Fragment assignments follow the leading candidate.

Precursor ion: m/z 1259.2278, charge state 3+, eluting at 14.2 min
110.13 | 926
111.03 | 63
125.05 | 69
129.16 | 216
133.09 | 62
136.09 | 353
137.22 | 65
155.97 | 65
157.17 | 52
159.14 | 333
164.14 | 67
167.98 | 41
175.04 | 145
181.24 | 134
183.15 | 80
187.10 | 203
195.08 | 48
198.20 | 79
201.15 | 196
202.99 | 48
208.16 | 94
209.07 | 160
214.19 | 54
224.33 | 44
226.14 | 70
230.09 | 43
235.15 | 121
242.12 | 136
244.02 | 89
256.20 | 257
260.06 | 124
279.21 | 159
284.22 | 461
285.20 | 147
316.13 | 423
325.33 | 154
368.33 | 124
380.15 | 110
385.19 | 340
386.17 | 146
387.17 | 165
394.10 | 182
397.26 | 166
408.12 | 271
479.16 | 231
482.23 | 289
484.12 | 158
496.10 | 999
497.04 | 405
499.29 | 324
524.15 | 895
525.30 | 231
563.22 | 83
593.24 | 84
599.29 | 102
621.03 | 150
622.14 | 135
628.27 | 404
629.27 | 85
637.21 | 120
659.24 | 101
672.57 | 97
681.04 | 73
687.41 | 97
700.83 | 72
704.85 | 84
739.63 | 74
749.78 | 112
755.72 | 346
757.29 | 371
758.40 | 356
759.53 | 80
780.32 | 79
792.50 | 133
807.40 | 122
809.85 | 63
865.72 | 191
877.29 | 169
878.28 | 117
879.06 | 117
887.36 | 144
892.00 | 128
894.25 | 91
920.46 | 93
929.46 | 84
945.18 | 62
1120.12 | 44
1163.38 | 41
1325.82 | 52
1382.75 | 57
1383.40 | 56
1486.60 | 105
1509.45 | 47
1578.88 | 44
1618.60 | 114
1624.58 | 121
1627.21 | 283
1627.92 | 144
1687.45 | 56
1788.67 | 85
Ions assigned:
| m/z | ion |
|---|---|
| 110.13 | H immonium |
| 524.15 | b5 |
| 316.13 | b3 |
| 628.27 | y5 |
| 757.29 | y6 |
| 136.09 | Y immonium |
| 755.72 | y12++ |
| 385.19 | y3 |
| 159.14 | W immonium |
| 499.29 | y4 |
| 482.23 | y4-NH3 |
| 1627.21 | y27++ |
| 525.30 | b5 isotope |
| 187.10 | b2 |
| 387.17 | b4 |
| 175.04 | y1 |
| 807.40 | b7 |
| 1624.58 | y13 |
| 920.46 | b8 |
| 629.27 | y5 isotope |
| 593.24 | a6 |
| 700.83 | b12++ |
| 945.18 | y15++ |
Sequences that fit:
1) DAEAHPWLSDYDDLTSATYDKGYQFEEENPLR | 0.99
PTMs: none | Calculated monoisotopic mass: 3774.6598 Da | Mass error: +0.5 ppm | Intensity explained: 40% | Bond coverage: 15 of 31 | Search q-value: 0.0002 | Order not shown by the fragments: D1-A2, P6-W7, S9-D12, D13-A17, T18-Y19, K21-E26, P30-L31

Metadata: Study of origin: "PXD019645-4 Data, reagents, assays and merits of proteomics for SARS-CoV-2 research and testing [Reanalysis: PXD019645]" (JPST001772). Spectral libraries for DIA and PRM assays of viral proteins were also generated. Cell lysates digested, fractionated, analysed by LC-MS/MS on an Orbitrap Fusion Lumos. Proteins were subjected to digestion with trypsin. Instrument | Orbitrap Fusion Lumos. Fragments were measured at unit resolution, so match them within 0.5 m/z.